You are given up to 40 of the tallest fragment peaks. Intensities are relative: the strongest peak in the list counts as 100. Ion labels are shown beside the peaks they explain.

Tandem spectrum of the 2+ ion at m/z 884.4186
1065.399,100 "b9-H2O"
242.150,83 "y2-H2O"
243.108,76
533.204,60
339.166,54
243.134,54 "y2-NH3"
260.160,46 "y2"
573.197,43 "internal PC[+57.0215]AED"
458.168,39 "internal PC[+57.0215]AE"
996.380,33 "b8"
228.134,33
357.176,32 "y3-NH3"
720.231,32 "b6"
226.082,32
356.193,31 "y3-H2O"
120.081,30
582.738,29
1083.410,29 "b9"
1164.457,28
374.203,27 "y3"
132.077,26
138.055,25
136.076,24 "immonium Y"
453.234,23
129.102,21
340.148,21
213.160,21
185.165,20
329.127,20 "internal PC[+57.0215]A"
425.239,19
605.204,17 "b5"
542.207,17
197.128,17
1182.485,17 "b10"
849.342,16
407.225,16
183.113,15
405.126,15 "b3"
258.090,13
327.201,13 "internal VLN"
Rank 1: M[+15.9949]PC[+57.0215]AEDYLSVVLNQL
Match confidence: 0.90
Alternative assignments: MP[+15.9949]C[+57.0215]AEDYLSVVLNQL (0.10)
Chemical formula: C76H122N18O26S2; Calculated mass: 1766.8219 Da; Share of listed intensity explained: 52%; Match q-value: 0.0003; Protein's organism: Homo sapiens; Neutral mass: 1766.823 Da; Residues the ladder does not order: M1-C3, A4-E5, Y7-L8, V11-L12, Q14-L15

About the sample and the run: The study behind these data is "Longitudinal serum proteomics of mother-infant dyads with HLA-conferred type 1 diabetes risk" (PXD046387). Sample origin: Homo sapiens. Conditions of this sample: material: serum; clinical group: HLA-conferred type 1 diabetes risk; time: time of delivery. The digest was prepared with trypsin. Spectra were recorded on Q Exactive HF using HCD fragmentation.